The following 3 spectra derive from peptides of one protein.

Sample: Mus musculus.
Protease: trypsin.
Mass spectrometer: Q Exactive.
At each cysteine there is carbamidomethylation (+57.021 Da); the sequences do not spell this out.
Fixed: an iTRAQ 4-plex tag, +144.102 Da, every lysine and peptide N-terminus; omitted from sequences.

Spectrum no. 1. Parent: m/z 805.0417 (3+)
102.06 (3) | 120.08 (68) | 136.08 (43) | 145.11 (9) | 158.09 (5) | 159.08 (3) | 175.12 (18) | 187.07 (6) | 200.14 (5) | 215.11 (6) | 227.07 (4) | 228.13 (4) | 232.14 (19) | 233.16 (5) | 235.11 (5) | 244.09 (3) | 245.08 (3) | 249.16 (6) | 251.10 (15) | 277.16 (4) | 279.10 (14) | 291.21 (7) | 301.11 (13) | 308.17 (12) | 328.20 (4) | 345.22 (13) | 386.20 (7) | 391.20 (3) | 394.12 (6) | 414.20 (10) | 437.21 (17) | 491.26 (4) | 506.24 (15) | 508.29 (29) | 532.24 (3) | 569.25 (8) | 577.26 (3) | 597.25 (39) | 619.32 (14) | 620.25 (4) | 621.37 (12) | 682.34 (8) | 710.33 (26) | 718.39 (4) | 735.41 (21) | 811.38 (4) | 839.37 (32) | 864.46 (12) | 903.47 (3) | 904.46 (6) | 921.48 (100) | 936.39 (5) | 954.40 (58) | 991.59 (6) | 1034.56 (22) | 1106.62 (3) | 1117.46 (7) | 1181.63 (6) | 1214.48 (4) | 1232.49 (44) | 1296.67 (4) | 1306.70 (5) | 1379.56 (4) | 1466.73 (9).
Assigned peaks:
mz,ion
102.06,imm(E)
120.08,imm(F)
136.08,imm(Y)
145.11,intact tag
158.09,y1-NH3
159.08,int. GE-CO
175.12,y1
187.07,int. GE
200.14,int. NI-CO
215.11,y2-NH3
227.07,int. ED-H2O
228.13,int. NI
232.14,y2
244.09,int. EN
245.08,int. ED
249.16,int. IY-CO
251.10,int. DY-CO
277.16,int. IY
279.10,int. DY
301.11,int. GEN
308.17,b1
328.20,y3-NH3
345.22,y3
391.20,int. NIY
394.12,int. DYD
414.20,int. IGEN
437.21,b2
491.26,y4-NH3
508.29,y4
569.25,a3
597.25,b3
621.37,y5
682.34,a4
710.33,b4
718.39,y6-NH3
735.41,y6
811.38,a5
839.37,b5
864.46,y7
903.47,y8-H2O
904.46,y8-NH3
921.48,y8
936.39,b6-H2O
954.40,b6
1034.56,y9
1117.46,b7
1181.63,y10
1214.48,b8-H2O
1232.49,b8
1296.67,y11
1379.56,b9
Assignment: YECLEDYDFIGENIYLGR
ID confidence: 99%

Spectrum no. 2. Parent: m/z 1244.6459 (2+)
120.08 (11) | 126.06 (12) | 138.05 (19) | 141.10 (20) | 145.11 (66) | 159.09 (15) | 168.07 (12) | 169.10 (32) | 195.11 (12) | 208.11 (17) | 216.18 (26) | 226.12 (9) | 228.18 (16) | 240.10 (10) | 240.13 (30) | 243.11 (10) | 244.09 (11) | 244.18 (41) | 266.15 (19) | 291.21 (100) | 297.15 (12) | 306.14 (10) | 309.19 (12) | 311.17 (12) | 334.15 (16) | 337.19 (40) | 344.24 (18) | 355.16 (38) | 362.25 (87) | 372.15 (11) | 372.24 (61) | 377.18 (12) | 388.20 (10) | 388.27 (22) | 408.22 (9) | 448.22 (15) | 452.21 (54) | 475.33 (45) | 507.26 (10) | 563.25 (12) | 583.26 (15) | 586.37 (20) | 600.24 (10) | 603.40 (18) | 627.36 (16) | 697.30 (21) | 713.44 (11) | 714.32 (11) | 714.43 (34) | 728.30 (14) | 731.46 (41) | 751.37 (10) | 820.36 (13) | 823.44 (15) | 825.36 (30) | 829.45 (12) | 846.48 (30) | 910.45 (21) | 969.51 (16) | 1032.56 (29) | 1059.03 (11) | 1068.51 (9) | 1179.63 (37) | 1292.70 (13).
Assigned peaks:
mz,ion
120.08,imm(F)
141.10,int. PA-CO
145.11,intact tag
159.09,imm(W)
169.10,int. PA
195.11,int. PP
216.18,a1
226.12,int. QP
240.13,int. PAA
243.11,int. NQ
244.09,int. DQ
244.18,b1
266.15,int. PPA
291.21,y1
334.15,int. FW
337.19,int. PPAA
344.24,a2
355.16,int. PAAD
362.25,y2
372.15,int. DQQ
372.24,b2
452.21,int. PPAAD
475.33,y3
583.26,int. PPAADM
586.37,y4-NH3
600.24,int. PAADMN
603.40,y4
714.43,y5-NH3
731.46,y5
823.44,b7
829.45,y6-NH3
846.48,y6
1032.56,y7
1059.03,y17++
1068.51,b9
1179.63,y8
1292.70,y9
Assignment: VQPPAADMNQLFWDQQLAK
ID confidence: 99%

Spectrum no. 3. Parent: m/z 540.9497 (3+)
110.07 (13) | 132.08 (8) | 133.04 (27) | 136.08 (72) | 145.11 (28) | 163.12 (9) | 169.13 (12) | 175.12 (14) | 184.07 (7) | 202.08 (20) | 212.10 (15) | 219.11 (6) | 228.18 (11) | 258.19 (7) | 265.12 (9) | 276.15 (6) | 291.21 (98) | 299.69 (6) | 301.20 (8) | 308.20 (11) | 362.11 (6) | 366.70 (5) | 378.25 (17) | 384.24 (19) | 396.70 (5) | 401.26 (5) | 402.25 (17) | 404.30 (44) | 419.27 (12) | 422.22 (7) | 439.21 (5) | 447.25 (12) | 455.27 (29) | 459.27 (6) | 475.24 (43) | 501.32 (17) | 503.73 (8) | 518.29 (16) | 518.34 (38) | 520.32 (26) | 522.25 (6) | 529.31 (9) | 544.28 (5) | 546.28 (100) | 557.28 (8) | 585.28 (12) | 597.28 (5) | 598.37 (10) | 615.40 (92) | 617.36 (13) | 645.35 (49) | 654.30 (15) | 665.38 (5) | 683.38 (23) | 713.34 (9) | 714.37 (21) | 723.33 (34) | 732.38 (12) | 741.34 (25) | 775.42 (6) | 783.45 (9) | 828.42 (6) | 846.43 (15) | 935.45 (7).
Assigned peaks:
mz,ion
133.04,imm(C(cam))
145.11,intact tag
184.07,int. SN-H2O
202.08,int. SN
212.10,int. PN
258.19,b1
291.21,y1
299.69,y4-NH3++
308.20,y4++
362.11,int. SNC
404.30,y2
447.25,a3
475.24,b3
501.32,y3-NH3
518.29,a4
518.34,y3
546.28,b4
598.37,y4-NH3
615.40,y4
617.36,a5
645.35,b5
714.37,b6-H2O
732.38,b6
775.42,y5
828.42,b7-H2O
846.43,b7
Assignment: IGCAVSNCPNLK
ID confidence: 99%

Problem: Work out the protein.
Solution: GLIPR1-like protein 1 (Glipr1l1, Q9DAG6).

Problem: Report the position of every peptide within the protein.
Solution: VQPPAADMNQLFWDQQLAK (56-74), YECLEDYDFIGENIYLGR (95-112), IGCAVSNCPNLK (156-167).

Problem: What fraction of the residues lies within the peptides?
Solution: Out of 236 residues, 49; that is 21%.